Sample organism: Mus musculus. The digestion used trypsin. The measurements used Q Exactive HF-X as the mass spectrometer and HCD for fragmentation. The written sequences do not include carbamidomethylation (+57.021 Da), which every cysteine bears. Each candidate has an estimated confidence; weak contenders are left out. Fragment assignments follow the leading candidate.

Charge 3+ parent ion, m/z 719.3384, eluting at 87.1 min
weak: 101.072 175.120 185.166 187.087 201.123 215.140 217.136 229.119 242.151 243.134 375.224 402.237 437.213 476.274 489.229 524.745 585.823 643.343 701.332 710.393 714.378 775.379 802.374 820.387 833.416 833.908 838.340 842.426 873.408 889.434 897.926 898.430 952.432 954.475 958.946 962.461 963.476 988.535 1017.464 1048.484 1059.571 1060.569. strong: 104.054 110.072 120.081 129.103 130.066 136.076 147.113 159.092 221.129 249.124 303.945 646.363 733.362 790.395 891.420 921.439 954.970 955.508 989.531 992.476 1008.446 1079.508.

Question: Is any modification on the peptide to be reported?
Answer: No reportable modification.

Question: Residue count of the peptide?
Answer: It has 20 residues.

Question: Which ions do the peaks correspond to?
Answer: 101.072 (immonium Q); 104.054 (immonium M); 120.081 (immonium F); 129.103 (y1-H2O+); 147.113 (y1+); 159.092 (immonium W); 201.123 (internal-TV); 229.119 (internal-VE); 249.124 (b5-H2O++); 375.224 (y3+); 437.213 (b9-H2O++); 476.274 (y4+); 790.395 (y7+); 802.374 (b8-H2O+); 820.387 (b8+); 873.408 (b9-H2O+); 891.420 (b9+); 921.439 (y8+); 992.476 (y9+); 1079.508 (y10+)

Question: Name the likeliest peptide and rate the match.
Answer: DKAEAFASAWSAMGQETVEK
Estimated probability: 0.99
Runners-up: none close

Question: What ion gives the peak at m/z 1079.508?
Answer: At m/z 1079.508: y10+, corresponding to the last 10 residues (SAMGQETVEK), charge 1+.

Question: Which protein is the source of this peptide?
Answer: COMM domain-containing protein 10 (Commd10, Q8JZY2), residues 104 to 123.

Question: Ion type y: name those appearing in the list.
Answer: y1, y3, y4, y7, y8, y9 and y10.

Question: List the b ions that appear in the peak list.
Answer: b8 and b9.